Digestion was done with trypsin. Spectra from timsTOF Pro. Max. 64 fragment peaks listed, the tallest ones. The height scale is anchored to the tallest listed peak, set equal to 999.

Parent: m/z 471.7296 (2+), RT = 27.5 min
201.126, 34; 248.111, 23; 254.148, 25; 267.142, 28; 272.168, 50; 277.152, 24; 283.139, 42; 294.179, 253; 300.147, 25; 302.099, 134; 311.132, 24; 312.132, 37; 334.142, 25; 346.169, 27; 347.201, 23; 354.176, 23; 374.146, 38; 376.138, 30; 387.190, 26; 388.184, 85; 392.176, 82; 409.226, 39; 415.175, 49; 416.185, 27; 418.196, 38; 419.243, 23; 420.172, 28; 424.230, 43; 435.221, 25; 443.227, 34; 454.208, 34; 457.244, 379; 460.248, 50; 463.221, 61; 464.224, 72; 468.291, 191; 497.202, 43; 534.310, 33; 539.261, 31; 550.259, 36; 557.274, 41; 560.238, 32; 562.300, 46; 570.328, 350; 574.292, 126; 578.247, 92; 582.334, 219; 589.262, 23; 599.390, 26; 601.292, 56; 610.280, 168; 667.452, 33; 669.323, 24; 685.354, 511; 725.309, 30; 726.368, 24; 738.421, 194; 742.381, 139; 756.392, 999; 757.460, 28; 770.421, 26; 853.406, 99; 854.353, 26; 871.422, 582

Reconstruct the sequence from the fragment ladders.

The precursor has m/z 471.7296 and charge 2+, which gives a neutral mass of 941.445 Da.

The y ions, taken from the C-terminus, build up from water plus a proton (19.018):
y2 294.179: +275.161 = a gap that could be F + K
y3 457.244: +163.065 = Y
y4 570.328: +113.084 = L/I
y5 685.354: +115.026 = D
y6 756.392: +71.038 = A
y7 871.422: +115.030 = D
Final y -> MH+: 71.03 = A

Result: ADADLY[275.161 Da], incomplete where a mass is shown. Mass does not tell L from I, so L stands for either.

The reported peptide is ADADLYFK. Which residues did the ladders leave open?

FK weighs 275.163, for the gap of 275.161.
Whole peptide: calculated 941.449 Da, measured 941.445.

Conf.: confident
Identified fragments: 756.392 [y6], 871.422 [y7], 685.354 [y5], 457.244 [y3], 570.328 [y4], 294.179 [y2], 302.099 [int DAD], 853.406 [y7-H2O], 463.221 [prec-NH3^2+], 277.152 [y2-NH3]